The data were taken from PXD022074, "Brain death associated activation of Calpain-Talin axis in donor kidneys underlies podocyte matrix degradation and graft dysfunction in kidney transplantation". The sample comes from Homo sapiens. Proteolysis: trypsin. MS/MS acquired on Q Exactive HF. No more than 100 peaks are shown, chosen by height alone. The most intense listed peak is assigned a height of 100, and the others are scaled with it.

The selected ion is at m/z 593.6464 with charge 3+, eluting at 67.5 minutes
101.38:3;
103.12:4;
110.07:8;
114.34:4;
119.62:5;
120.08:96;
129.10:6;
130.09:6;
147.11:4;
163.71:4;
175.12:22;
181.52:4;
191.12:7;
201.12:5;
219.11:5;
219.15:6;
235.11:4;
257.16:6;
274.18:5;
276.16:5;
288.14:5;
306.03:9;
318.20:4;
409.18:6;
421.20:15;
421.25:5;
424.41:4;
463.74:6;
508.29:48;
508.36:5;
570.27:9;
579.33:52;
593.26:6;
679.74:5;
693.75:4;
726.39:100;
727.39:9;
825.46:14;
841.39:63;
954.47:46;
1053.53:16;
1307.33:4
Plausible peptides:
- FGVEHGVDIVFASFVR, probability 99%
Calculated mass: 1777.9152 Da | Mass error: +1.2 ppm | Explained intensity: 84% | Backbone bonds with an ion: 9 of 15 | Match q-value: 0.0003 | Protein match: Pyruvate kinase PKLR (PKLR, P30613) | Position in protein: 274-289 | Taxon: Homo sapiens
Fragment assignments: 110.07 imm(H), 120.08 imm(F), 175.12 y1, 191.12 int. FA-CO, 219.11 int. FA, 235.11 int. SF, 257.16 y2-NH3, 274.18 y2, 409.18 int. HGVD, 421.20 b8 2+, 421.25 y3, 508.29 y4, 570.27 b5, 579.33 y5, 726.39 y6, 727.39 y6 iso1, 825.46 y7, 841.39 b8, 954.47 b9, 1053.53 b10